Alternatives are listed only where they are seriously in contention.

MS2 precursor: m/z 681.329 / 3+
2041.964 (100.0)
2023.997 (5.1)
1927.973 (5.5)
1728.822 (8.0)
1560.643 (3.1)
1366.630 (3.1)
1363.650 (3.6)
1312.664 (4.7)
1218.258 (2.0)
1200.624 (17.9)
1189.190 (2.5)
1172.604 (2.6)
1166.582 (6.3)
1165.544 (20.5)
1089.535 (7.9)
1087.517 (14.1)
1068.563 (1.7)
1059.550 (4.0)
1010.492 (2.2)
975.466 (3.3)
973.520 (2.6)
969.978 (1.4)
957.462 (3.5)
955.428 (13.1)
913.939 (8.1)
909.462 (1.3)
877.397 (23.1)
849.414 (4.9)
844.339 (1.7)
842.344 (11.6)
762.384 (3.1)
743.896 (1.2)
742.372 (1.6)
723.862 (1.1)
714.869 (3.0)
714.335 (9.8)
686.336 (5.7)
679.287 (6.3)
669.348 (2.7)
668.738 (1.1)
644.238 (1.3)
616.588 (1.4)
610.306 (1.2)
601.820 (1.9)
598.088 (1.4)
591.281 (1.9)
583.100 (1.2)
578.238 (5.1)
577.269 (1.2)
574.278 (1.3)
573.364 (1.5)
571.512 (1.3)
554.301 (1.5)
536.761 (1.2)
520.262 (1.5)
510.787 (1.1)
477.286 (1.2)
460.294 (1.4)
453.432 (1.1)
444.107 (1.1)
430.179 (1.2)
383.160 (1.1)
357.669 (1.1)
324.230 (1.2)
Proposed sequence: SRFEGHYPILYTGEC[Carbamidomethyl]GR
Match confidence: fairly high, 90%
Other candidates: none
Calculated mass: 2040.9476 Da
Bond coverage: 7 of 16
Source protein: Glycine dehydrogenase (decarboxylating) (gcvP, A5FMT0)
Location: 785-801
Order not shown by the fragments: S1-G5, P8-I9, G13-R17
Peaks accounted for: int(PIL) (324.23), b6^2 (357.67), y10-H2O^2 (574.28), b5 (577.27), y5 (578.24), y6 (679.29), a6 (686.34), b6 (714.34), b12-H2O^2 (723.86), y7 (842.34), b7 (877.40), y8 (955.43), b9 (1087.52), y10 (1165.54), b10 (1200.62), prec (2041.96)

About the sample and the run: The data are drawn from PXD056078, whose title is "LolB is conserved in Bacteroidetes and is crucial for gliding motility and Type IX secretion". Biological source: Flavobacterium johnsoniae. Enzymatic digestion was performed using trypsin. Spectrometer: timsTOF Pro.